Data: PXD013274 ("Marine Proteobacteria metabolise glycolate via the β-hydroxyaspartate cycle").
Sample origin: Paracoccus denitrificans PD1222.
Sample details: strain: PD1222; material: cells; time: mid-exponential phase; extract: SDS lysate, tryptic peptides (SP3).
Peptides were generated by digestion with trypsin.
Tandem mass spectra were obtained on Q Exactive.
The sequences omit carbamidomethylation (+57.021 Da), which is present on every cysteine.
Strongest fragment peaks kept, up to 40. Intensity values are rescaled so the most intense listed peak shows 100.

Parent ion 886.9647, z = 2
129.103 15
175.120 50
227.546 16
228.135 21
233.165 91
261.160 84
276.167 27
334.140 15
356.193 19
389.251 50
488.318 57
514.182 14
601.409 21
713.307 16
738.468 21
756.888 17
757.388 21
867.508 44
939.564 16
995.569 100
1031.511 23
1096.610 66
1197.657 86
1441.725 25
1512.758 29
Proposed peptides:
* IFADETTGAEHIVLTR | 99%
Elemental formula: C78H125N21O26
Calculated monoisotopic mass: 1771.9105 Da
Error: +2.5 ppm
Explained intensity: 85%
Backbone bonds with an ion: 12 of 15
Organism: Paracoccus denitrificans
Precursor neutral mass: 1771.915 Da
Fragment ions: y1 175.120 | a2 233.165 | b2 261.160 | y2 276.167 | internal FAD 334.140 | y3 389.251 | y4 488.318 | y5 601.409 | y6 738.468 | y14++ 756.888 | y14++ isotope 757.388 | y7 867.508 | y9 995.569 | y10 1096.610 | y11 1197.657 | y13 1441.725 | y14 1512.758